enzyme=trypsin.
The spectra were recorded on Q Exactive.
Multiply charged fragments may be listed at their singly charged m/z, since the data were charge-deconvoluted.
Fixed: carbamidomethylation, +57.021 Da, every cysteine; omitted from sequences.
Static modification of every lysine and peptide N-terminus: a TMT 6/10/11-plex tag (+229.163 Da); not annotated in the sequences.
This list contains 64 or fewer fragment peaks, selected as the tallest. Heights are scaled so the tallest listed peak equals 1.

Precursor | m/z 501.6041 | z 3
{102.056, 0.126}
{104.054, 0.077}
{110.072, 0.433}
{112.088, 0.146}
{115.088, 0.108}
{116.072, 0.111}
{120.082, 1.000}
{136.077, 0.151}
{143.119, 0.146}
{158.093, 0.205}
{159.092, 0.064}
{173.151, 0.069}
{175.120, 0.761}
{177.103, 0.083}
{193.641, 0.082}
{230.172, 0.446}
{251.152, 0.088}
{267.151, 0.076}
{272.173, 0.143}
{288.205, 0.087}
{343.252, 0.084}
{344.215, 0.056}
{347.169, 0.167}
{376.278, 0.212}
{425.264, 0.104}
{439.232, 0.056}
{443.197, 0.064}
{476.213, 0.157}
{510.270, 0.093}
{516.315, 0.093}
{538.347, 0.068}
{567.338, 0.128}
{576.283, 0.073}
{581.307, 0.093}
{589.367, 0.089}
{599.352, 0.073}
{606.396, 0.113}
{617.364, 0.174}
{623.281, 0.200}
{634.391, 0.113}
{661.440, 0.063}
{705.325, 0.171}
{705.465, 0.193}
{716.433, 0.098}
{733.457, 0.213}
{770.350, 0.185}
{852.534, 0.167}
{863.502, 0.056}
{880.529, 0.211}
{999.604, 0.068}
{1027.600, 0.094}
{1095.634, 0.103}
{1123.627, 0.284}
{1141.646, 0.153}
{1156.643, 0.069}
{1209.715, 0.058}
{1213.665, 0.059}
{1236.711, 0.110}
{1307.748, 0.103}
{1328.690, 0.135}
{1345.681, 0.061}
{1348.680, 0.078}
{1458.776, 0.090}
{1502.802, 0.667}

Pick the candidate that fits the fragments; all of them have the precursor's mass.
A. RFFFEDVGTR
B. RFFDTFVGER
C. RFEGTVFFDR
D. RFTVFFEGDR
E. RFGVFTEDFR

D

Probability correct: 99%
Identified fragments: {"F immonium": 120.082, "y1": 175.120, "precursor": 1502.802, "intact tag": 230.172, "b4": 733.457, "b5": 880.529, "y1-NH3": 158.093, "y5": 623.281, "a4": 705.465, "y6": 770.350, "b3-NH3": 617.364, "y3": 347.169, "a5": 852.534, "y4": 476.213, "R-NH3 immonium": 112.088, "b9": 1328.690, "E immonium": 102.056, "b3": 634.391, "a3": 606.396, "b4-NH3": 716.433, "b6": 1027.600, "b2-NH3": 516.315, "b1^2+": 193.641, "b7": 1156.643, "a6": 999.604, "b8": 1213.665, "b5-NH3": 863.502}